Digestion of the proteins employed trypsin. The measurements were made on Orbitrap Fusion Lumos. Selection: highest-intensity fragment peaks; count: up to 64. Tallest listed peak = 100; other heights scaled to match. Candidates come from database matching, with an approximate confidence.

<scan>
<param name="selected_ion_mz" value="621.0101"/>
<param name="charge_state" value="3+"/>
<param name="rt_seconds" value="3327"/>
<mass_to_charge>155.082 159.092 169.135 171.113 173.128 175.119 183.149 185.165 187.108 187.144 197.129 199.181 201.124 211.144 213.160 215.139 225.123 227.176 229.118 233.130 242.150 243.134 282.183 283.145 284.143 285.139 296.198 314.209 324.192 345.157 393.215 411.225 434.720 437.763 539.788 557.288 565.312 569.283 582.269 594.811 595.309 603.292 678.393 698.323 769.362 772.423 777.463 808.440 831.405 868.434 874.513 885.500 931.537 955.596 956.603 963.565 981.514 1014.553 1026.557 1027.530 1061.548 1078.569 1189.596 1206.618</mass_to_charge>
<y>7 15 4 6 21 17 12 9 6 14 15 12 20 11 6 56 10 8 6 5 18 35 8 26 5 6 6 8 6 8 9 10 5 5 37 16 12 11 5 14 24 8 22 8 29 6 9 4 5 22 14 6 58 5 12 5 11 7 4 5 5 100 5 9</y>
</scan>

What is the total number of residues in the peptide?
Residue count: 16.

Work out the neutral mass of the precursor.
Result 1860.008 Da; calc: (m/z − 1.00728) × 3.

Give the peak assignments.
1078.569 y9, 215.139 a2, 539.788 y9(2+), 243.134 b2, 769.362 y6, 595.309 y10-NH3(2+), 868.434 y7, 173.128 internal-IS-CO, 201.124 internal-IS, 242.150 internal-LQ, 175.119 y1, 594.811 y10-H2O(2+), 183.149 internal-PL-CO, 199.181 internal-LI-CO, 211.144 internal-PL, 569.283 y4, 981.514 y8, 225.123 b2-H2O, 185.165 internal-VL-CO, 1206.618 y10, 698.323 y5, 227.176 internal-LI, 314.209 internal-LIS, 187.108 internal-SV, 285.139 y4(2+), 296.198 internal-LIS-H2O, 213.160 internal-VL, 171.113 internal-VA, 434.720 y7(2+), 1189.596 y10-NH3, 1061.548 y9-NH3

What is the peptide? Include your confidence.
ELISVLQPLVAEHQER - near certain, 99%
Likely co-fragmented peptide: YFGPVLNYLR/2 at m/z 621.34, with 565.312 y4, 678.393 y5, 777.463 y6, 874.513 y7, 931.537 y8